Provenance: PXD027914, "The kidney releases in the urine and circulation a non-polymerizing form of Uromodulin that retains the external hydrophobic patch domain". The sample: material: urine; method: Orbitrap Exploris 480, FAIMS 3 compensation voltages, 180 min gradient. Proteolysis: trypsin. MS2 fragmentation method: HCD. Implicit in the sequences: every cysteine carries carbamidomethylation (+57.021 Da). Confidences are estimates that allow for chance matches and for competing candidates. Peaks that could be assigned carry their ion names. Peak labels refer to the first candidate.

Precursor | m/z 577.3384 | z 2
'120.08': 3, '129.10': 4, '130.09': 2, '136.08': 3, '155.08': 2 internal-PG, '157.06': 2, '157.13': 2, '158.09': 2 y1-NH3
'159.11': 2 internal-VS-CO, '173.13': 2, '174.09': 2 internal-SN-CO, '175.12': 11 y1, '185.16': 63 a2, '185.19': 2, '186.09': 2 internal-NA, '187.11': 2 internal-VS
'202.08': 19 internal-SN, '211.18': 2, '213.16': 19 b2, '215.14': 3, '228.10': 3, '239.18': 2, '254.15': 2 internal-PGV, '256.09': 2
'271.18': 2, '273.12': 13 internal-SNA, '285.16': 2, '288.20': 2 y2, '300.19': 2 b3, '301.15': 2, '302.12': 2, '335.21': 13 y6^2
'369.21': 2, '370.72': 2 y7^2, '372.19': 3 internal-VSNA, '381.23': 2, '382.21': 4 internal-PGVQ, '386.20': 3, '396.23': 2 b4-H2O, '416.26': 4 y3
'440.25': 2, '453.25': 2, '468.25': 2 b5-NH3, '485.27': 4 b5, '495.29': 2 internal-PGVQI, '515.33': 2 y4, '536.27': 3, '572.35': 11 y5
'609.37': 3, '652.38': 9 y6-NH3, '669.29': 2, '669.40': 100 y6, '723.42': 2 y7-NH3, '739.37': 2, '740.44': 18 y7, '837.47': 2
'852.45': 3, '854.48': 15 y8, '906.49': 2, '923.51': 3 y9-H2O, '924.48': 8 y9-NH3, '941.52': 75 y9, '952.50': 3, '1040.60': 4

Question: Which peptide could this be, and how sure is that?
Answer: LVSNAPGVQIR
P(correct): 99%

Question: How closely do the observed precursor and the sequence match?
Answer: Error +0.6 ppm vs. calculated m/z 577.3380.

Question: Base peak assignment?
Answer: At m/z 669.40: y6, corresponding to the last 6 residues (PGVQIR), charge 1+.

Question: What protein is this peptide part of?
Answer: Phosphatidylcholine-sterol acyltransferase (LCAT, P04180), residues 113 to 123.

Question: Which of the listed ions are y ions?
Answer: y1, y2, y3, y4, y5, y6, y7, y8 and y9.